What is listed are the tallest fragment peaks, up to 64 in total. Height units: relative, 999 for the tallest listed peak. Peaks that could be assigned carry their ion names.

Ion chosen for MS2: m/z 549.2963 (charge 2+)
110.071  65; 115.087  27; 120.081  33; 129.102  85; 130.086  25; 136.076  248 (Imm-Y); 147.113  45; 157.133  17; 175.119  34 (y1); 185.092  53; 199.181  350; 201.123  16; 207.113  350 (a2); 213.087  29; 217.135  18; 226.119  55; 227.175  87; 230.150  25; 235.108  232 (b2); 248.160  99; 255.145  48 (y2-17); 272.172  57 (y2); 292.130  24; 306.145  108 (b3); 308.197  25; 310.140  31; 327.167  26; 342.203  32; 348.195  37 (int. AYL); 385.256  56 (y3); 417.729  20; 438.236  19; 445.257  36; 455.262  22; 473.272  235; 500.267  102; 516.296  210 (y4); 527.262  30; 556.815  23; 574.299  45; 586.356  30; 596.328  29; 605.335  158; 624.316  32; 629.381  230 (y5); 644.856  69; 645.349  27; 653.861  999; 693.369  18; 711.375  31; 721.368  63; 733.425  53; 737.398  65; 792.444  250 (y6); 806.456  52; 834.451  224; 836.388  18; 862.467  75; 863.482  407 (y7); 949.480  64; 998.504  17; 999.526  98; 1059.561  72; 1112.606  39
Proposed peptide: AYAYLMLPR
Estimated confidence: 99%
Formula: C52H80N12O12S | Monoisotopic mass: 1096.5739 Da | Precursor mass error: +3.7 ppm | Share of listed intensity explained: 37% | Bonds covered: 7 of 8 | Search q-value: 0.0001 | Protein match: Transcription-repair-coupling factor (mfd, A0A6N2TLU5) | Location: 851-859 | Species: Akkermansia muciniphila
Likely co-fragmented peptide: LLDPPLHEFLPQTK (3+, m/z 549.98): 147.113 (y1), 227.175 (b2), 248.160 (y2), 342.203 (b3), 473.272 (y4), 586.356 (y5), 733.425 (y6), 862.467 (y7), 999.526 (y8), 1112.606 (y9)

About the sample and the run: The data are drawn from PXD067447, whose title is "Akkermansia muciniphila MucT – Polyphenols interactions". This sample is of Akkermansia muciniphila ATCC BAA-835 origin. Sample conditions: strain: MucT (ATCC BAA-835); material: cells; medium: basal medium; treatment: vehicle control; time: 21 h. The proteins underwent trypsin digestion. Spectra from Orbitrap Exploris 480, fragmentation method HCD.